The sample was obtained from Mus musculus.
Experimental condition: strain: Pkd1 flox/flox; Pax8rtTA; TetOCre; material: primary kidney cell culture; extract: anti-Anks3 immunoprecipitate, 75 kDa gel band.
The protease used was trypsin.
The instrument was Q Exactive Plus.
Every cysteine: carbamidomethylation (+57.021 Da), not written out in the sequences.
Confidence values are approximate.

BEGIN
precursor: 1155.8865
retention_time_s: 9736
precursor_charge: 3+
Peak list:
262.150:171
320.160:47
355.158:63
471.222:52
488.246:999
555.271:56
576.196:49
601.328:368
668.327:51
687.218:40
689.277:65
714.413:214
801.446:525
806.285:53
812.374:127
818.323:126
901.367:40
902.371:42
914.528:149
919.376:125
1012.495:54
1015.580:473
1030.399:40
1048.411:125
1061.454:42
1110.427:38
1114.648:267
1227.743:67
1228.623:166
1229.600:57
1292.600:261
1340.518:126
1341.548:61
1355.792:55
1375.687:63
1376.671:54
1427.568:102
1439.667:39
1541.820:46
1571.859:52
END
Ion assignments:
* 488.246 = y4+
* 801.446 = y7+
* 1015.580 = y9+
* 601.328 = y5+
* 1114.648 = y10+
* 714.413 = y6+
* 262.150 = y2+
* 914.528 = y8+
* 1340.518 = b11+
* 1048.411 = b9+
* 919.376 = b8+
* 1227.743 = y11+
* 689.277 = internal PSDEM[Oxidation]I
* 355.158 = internal PEQ
* 1355.792 = y12+
* 806.285 = b7+
* 1571.859 = y14+
* 471.222 = y4-NH3+
* 576.196 = internal PSDEM[Oxidation]
* 902.371 = b8-H2O+ iso1
* 1030.399 = b9-H2O+
* 901.367 = b8-H2O+
Best hit: TEPSDEM[Oxidation]IEYESPEQLSEQLVTLSLLPESR
Match probability: 99%
Molecular formula: C148H237N35O58S
Precursor mass error: -0.5 ppm
Matched intensity: 74%
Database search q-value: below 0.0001